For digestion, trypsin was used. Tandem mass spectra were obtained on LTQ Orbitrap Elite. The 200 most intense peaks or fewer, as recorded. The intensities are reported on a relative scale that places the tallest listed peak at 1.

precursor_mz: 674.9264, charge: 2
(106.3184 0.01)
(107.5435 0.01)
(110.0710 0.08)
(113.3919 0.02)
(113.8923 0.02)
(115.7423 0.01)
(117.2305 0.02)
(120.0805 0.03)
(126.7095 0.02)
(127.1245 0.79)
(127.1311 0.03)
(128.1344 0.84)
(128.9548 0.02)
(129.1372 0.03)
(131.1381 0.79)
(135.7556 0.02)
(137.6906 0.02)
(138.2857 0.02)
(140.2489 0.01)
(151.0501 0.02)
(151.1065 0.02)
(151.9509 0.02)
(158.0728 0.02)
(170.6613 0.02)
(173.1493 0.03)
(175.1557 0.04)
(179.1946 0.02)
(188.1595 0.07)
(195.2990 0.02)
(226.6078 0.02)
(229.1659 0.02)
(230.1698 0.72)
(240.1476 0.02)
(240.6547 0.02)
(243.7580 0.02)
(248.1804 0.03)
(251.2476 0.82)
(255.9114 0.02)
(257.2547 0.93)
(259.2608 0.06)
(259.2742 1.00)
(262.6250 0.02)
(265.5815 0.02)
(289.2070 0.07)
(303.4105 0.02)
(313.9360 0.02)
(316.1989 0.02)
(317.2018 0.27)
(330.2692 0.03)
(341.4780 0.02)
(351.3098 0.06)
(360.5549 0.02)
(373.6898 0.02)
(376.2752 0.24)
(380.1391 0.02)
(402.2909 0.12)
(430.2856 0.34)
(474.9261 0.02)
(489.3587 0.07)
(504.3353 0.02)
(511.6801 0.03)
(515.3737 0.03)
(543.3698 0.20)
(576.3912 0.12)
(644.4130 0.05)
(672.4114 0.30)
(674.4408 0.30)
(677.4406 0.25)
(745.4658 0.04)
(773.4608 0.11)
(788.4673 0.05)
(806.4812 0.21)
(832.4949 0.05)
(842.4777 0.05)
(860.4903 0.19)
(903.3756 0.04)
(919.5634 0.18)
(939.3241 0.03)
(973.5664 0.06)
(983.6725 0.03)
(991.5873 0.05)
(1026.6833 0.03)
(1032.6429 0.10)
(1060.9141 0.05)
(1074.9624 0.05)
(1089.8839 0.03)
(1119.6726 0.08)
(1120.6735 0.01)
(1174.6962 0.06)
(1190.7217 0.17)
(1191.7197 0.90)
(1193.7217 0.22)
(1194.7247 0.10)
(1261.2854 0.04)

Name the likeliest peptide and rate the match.
1. [+229.1629]-SLLETSLK[+229.1629] - 0.99

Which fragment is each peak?
reporter ion at 127.1245 | reporter ion at 127.1311 | reporter ion at 128.1344 | reporter ion at 129.1372 | reporter ion at 131.1381 | whole tag at 230.1698 | a1 at 289.2070 | b1 at 317.2018 | y1 at 376.2752 | a2 at 402.2909 | b2 at 430.2856 | y2 at 489.3587 | a3 at 515.3737 | b3 at 543.3698 | y3 at 576.3912 | a4 at 644.4130 | b4 at 672.4114 | y4 at 677.4406 | a5 at 745.4658 | b5 at 773.4608 | y5-H2O at 788.4673 | y5 at 806.4812 | a6 at 832.4949 | b6-H2O at 842.4777 | b6 at 860.4903 | y6 at 919.5634 | b7 at 973.5664 | y7 at 1032.6429

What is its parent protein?
Ribosome-binding protein 1 (MGAL_10B058790, A0A8B6CZE9), residues 228 to 235.

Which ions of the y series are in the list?
y1, y2, y3, y4, y5, y6 and y7.

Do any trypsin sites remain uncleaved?
Zero.